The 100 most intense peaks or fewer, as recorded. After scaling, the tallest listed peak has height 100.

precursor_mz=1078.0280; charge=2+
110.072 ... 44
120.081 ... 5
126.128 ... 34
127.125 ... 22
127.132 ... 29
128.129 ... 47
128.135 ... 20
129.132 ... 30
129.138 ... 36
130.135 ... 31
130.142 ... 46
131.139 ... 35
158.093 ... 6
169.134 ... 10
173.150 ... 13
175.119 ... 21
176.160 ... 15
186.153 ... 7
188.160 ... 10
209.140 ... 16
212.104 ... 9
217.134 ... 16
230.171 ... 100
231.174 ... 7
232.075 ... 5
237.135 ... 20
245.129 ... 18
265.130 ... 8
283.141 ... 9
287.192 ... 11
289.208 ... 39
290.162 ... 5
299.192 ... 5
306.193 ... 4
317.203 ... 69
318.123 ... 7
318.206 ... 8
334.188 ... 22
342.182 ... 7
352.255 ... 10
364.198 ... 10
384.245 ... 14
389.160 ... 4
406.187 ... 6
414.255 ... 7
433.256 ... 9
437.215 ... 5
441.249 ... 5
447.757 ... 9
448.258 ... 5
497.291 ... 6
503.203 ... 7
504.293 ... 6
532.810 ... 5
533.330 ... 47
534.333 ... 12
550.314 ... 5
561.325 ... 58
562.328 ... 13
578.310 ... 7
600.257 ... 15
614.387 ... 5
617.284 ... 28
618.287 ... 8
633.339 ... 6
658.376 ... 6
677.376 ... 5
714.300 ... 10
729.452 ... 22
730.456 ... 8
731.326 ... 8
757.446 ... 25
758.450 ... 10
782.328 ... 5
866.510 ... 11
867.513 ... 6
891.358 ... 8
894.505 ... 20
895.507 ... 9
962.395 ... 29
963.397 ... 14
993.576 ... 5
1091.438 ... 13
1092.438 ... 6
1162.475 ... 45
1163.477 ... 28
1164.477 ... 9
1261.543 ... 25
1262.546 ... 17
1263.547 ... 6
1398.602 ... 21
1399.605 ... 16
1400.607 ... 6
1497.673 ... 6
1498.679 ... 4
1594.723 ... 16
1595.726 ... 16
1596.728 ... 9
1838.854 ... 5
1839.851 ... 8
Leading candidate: [TMT6plex]-SPFPVHVAEAC[Carbamidomethyl]NPNAC[Carbamidomethyl]R - 99%
Mods: a TMT 6/10/11-plex tag on the N-terminus, carbamidomethylation on C11 and carbamidomethylation on C16; Molecular formula: C89[13C]4H144N27[15N]O27S2; Calculated monoisotopic mass: 2154.0302 Da; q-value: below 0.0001; From protein: Filamin-C (Flnc, Q8VHX6); Location: 463-479; Organism: Mus musculus
Explained peaks: immonium H = 110.07, immonium F = 120.08, tag reporter = 126.13, tag reporter = 127.13, tag reporter = 127.13, tag reporter = 128.13, tag reporter = 128.14, tag reporter = 129.13, tag reporter = 129.14, tag reporter = 130.14, tag reporter = 130.14, tag reporter = 131.14, y1-17 = 158.09, y1 = 175.12, internal VH-28 = 209.14, internal NP = 212.10, internal PF-28 = 217.13, tag ion = 230.17, tag ion isotope = 231.17, internal AC[Carbamidomethyl] = 232.08, internal VH = 237.14, internal PF = 245.13, internal PNA = 283.14, a1 = 289.21, b1 = 317.20, y2-17 = 318.12, b1 isotope = 318.21, internal PVH = 334.19, internal PFP = 342.18, y3-17 = 389.16, y3 = 406.19, b2 = 414.26, internal PVHV = 433.26, internal HVAE = 437.22, internal PFPV = 441.25, y4-17 = 503.20, internal PVHVA = 504.29, b8(2+) = 532.81, a3 = 533.33, a3 isotope = 534.33, b3 = 561.33, b3 isotope = 562.33, internal PFPVH = 578.31, y5-17 = 600.26, y5 = 617.28, y5 isotope = 618.29, internal PVHVAE = 633.34, b4 = 658.38, internal PFPVHV = 677.38, y6-17 = 714.30, a5 = 729.45, a5 isotope = 730.46, y6 = 731.33, b5 = 757.45, b5 isotope = 758.45, a6 = 866.51, a6 isotope = 867.51, y7 = 891.36, b6 = 894.51, b6 isotope = 895.51, y8 = 962.40, y8 isotope = 963.40, b7 = 993.58, y9 = 1091.44, y9 isotope = 1092.44, y10 = 1162.48, y10 isotope = 1163.48, y10 2nd isotope = 1164.48, y11 = 1261.54, y11 isotope = 1262.55, y11 2nd isotope = 1263.55, y12 = 1398.60, y12 isotope = 1399.61, y12 2nd isotope = 1400.61, y13 = 1497.67, y13 isotope = 1498.68, y14 = 1594.72, y14 isotope = 1595.73, y14 2nd isotope = 1596.73, y16 = 1838.85, y16 isotope = 1839.85

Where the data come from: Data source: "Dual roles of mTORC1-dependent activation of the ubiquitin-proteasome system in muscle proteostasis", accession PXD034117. Biological source: Mus musculus. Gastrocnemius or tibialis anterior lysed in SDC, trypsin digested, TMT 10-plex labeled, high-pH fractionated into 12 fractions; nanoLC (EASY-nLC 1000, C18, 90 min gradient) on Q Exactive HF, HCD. Experimental condition: material: skeletal muscle. Digestion: trypsin. The mass spectrometer was Q Exactive HF.